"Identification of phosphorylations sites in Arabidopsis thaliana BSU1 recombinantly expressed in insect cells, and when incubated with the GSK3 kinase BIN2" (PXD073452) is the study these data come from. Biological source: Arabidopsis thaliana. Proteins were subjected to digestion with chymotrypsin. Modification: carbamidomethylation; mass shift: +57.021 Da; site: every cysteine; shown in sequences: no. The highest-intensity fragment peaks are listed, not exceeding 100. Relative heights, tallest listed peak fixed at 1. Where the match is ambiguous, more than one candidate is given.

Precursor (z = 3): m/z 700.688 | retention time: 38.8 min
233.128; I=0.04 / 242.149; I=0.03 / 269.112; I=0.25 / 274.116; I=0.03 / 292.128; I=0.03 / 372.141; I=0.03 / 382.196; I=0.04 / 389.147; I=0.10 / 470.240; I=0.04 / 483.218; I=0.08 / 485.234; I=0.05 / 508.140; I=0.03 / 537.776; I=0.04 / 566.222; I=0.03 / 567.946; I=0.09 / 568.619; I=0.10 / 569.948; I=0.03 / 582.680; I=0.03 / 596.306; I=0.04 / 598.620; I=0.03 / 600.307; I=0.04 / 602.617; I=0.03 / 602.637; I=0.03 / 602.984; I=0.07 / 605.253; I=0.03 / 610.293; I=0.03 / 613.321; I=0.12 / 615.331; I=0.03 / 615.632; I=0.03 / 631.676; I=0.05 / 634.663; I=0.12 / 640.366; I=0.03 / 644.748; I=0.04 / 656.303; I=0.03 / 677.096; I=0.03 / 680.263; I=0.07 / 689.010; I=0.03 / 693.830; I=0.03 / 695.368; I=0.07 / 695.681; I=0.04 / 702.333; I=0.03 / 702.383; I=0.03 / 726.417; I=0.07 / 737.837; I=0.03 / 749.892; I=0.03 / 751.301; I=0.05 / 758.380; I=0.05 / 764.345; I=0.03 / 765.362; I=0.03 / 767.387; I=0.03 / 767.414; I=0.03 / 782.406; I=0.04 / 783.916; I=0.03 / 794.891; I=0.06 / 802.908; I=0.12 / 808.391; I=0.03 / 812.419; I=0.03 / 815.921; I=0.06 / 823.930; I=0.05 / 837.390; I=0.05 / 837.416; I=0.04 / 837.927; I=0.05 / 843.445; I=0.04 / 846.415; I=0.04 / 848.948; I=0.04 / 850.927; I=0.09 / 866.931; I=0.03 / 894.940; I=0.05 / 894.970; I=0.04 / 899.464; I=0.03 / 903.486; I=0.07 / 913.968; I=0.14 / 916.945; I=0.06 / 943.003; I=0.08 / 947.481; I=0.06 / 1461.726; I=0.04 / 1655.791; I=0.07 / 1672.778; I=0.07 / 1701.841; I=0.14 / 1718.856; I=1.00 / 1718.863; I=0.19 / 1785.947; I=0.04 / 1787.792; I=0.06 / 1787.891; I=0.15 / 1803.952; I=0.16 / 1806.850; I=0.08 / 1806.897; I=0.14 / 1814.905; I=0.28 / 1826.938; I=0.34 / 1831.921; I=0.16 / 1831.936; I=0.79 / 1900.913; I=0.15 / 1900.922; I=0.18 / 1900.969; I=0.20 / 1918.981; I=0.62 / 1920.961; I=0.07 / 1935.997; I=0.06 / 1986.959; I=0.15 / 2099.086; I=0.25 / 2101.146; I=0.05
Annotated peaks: 269.112: y2, 382.196: y3, 1826.938: y17, 913.968: y17(2+), 1986.959: y18, 389.147: b3, 680.263: b6, 751.301: b7, 767.387: b14(2+), 802.908: b15(2+), 1718.856: b16, 1831.936: b17, 1918.981: b18, 702.383: y13-17(2+), 758.380: b14-18(2+), 1701.841: b16-17, 850.927: b16-18(2+), 1814.905: b17-17, 1900.969: b18-18, 1803.952: a17, 242.149: internal QL, 274.116: internal FGS-18, 292.128: internal FGS
Possible sequences:
1. ICDFGSAKQLVKGEANISY (prob. 0.99)
Formula: C92H146N24O30S | Monoisotopic mass: 2099.0357 Da | Explained intensity: 51% | Backbone bonds with an ion: 10 of 18 | Precursor neutral mass: 2099.042 Da | Residues the ladder does not order: F4-S6, K8-E14